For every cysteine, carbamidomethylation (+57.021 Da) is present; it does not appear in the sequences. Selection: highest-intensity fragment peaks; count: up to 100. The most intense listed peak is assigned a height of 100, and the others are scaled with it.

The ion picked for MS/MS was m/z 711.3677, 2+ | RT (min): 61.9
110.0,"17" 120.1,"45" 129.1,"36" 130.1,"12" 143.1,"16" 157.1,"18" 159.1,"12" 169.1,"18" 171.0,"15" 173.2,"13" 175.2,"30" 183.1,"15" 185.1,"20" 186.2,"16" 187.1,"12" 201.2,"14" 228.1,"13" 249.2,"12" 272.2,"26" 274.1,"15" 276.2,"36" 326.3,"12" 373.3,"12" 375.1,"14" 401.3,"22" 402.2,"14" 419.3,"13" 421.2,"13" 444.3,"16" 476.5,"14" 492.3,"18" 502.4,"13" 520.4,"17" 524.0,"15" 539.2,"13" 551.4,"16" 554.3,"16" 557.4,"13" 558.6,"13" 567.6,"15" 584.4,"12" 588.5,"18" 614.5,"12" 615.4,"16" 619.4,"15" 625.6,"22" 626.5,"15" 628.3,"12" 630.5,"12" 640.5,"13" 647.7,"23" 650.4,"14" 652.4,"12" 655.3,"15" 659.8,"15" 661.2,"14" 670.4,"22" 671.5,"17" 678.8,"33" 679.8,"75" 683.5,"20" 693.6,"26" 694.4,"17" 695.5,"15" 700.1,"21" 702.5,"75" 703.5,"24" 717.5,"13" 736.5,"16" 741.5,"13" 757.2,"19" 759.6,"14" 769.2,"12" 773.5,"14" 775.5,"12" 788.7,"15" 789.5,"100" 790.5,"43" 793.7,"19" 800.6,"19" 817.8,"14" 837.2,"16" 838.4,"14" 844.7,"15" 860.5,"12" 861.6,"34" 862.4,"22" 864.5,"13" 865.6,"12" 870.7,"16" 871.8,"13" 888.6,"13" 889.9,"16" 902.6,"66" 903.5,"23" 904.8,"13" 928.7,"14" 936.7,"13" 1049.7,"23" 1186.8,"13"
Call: VGDTFISPTLDTR, near certain, 99%
Chemical formula: C62H100N16O22
Theoretical neutral mass: 1420.7198 Da
Precursor mass error: +0.7 ppm
Matched intensity: 27%
Bonds covered: 7 of 12
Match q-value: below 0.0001
Taxon: Toxoplasma gondii
Measured neutral mass: 1420.721 Da
Order taken from the database: V1-G2, S7-D11
Explained peaks:
y7: 789.5
y8: 902.6
Imm-F: 120.1
y7 iso1: 790.5
a2: 129.1
y2: 276.2
y1: 175.2
b3: 272.2
y9: 1049.7
y8 iso1: 903.5
a5: 492.3
b2: 157.1
b5: 520.4
b6-H2O: 615.4
b5-H2O: 502.4
b4: 373.3

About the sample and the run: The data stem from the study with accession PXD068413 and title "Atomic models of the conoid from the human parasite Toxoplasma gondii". Organism of origin: Toxoplasma gondii. Cryo-EM structures of the Toxoplasma gondii conoid complexes were determined and conoid proteins identified. Proteomics of isolated conoid preparations (gel-separated, pooled sections) supported protein identification; a single run is deposited. Protein cleavage by trypsin. The data come from Orbitrap Eclipse. Fragments were measured at unit resolution, so match them within 0.5 m/z.